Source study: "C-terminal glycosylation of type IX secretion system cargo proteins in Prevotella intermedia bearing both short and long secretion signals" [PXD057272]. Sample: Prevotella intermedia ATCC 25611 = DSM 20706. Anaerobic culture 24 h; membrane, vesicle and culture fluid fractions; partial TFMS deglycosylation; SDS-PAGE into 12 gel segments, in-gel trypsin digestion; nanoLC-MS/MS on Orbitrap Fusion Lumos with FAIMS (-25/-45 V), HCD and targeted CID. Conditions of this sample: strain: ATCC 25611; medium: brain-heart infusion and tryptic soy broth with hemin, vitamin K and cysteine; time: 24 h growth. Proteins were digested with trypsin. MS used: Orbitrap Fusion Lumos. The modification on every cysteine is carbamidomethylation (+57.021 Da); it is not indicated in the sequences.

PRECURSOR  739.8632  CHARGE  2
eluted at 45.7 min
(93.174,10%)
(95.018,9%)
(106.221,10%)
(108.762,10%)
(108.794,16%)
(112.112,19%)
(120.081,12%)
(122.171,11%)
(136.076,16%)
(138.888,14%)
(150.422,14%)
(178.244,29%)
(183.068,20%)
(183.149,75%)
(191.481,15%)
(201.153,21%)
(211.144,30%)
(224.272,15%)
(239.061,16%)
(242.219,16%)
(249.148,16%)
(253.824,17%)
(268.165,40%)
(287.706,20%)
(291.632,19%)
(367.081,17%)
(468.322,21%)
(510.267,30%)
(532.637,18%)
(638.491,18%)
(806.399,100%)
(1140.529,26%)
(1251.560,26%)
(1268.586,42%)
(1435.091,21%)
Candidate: (+26)-ALGANGYPMAAFNR
Match confidence: 35%
Annotation: {"imm(F)": 120.081, "imm(Y)": 136.076, "a2": 183.149, "b2": 211.144, "b3": 268.165, "b6": 510.267, "y7": 806.399, "y10": 1140.529, "y12-NH3": 1251.560, "y12": 1268.586}